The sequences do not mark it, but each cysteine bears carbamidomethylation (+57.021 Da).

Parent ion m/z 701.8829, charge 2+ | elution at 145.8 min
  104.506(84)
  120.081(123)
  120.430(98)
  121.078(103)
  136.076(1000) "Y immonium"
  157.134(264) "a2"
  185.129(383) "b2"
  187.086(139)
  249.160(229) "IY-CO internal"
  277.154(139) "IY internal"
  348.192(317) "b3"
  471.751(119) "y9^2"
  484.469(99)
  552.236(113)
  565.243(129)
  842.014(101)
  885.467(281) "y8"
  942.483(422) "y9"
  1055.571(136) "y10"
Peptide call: AIYLGPDDIQLGK
Confidence in the match: highly likely, 90%
Modified residues: none; Calculated mass: 1401.7504 Da; Mass error: +0.6 ppm; Intensity explained: 77%; Observed mass: 1401.751 Da; Peptide ends: one end was not made by the enzyme

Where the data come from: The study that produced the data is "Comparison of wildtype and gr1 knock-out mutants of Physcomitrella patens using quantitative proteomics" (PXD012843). Taxon: Physcomitrium patens. Sample conditions: material: protonema; treatment: high light; time: 1 h; mixed genotypes: wild type background (plastid roGFP2 sensor line) and gr1 knockout. The protease used was trypsin. Instrument: Q Exactive (fragmentation by HCD).